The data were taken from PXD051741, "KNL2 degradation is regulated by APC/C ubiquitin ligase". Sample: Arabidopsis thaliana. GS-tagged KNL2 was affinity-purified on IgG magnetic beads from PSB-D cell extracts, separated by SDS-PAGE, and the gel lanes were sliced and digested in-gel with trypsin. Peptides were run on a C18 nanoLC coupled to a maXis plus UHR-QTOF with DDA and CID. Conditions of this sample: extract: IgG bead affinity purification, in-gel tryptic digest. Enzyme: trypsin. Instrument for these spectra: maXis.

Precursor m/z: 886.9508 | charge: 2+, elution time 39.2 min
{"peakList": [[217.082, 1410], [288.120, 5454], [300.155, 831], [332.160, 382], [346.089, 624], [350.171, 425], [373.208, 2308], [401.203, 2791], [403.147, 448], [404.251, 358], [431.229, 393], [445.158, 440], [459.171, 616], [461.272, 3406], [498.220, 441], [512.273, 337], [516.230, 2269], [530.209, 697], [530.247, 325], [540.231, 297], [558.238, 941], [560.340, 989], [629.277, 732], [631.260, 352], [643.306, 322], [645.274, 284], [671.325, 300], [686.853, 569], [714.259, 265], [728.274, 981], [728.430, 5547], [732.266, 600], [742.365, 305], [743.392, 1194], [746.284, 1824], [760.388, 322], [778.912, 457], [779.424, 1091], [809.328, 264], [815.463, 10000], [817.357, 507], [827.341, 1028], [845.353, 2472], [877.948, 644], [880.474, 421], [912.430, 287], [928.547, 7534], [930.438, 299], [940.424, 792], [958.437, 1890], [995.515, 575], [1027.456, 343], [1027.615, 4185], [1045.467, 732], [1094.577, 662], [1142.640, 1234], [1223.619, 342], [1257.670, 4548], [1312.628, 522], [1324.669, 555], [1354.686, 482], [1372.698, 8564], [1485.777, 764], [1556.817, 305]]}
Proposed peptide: SEAIDN[+0.9840]DVISPAVGSGIK
Estimated probability: 99%
Alternative assignments: none in contention
Elemental formula: C75H125N19O30
Monoisotopic mass: 1771.8840 Da
Precursor mass error: +1.7 ppm
Bonds covered: 12 of 17
Observed mass: 1771.887 Da
Fragment assignments:
mz,ion
217.082,b2
288.120,b3
300.155,internal AID
346.089,internal DN[+0.9840]D
373.208,a4
401.203,b4
404.251,y4
445.158,internal DN[+0.9840]DV
459.171,internal IDN[+0.9840]D
461.272,y5
498.220,b5-18
516.230,b5
560.340,y6
631.260,b6
686.853,y14^2
728.274,b7-18
728.430,y8
743.392,y15^2
746.284,b7
778.912,y16^2
815.463,y9
817.357,a8
827.341,b8-18
845.353,b8
877.948,parent-18^2
928.547,y10
930.438,a9
940.424,b9-18
958.437,b9
1027.456,b10-18
1027.615,y11
1045.467,b10
1142.640,y12
1257.670,y13
1312.628,b13
1354.686,y14-18
1372.698,y14
1485.777,y15
1556.817,y16